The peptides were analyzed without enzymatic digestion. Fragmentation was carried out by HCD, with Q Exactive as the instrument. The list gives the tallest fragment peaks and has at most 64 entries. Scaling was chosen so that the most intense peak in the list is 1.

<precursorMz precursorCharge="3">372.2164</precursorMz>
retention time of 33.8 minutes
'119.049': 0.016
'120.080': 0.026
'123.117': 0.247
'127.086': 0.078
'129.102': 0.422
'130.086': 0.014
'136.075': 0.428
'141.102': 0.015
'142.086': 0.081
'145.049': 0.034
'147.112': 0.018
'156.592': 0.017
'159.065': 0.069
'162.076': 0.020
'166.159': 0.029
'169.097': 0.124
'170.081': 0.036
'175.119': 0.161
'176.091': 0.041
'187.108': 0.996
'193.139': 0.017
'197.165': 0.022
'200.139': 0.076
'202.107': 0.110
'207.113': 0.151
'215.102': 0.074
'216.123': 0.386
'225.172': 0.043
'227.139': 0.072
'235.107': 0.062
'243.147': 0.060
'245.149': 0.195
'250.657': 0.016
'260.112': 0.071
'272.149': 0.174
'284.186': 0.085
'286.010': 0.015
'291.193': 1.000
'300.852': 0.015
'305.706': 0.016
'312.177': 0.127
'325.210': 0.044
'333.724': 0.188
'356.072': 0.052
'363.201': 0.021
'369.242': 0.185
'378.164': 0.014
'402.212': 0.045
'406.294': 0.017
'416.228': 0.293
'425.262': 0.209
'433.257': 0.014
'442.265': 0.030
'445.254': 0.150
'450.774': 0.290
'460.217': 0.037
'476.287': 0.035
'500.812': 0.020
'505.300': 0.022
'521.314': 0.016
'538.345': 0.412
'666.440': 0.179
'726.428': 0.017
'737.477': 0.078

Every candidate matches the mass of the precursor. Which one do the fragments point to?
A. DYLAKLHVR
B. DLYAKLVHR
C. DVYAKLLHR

C
Matched b and y ions by option: 1 for A, 3 for B and 12 for C.

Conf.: confident
Fragment assignments: 136.075 [immonium Y]; 156.592 [y2^2+]; 175.119 [y1]; 187.108 [a2]; 200.139 [internal AK]; 207.113 [internal YA-CO]; 215.102 [b2]; 235.107 [internal YA]; 300.852 [y7^3+]; 312.177 [y2]; 325.210 [y5-NH3^2+]; 333.724 [y5^2+]; 363.201 [internal YAK]; 369.242 [y6^2+]; 378.164 [b3]; 425.262 [y3]; 442.265 [y7-NH3^2+]; 450.774 [y7^2+]; 476.287 [internal YAKL]; 521.314 [y4-NH3]; 538.345 [y4]; 666.440 [y5]; 737.477 [y6]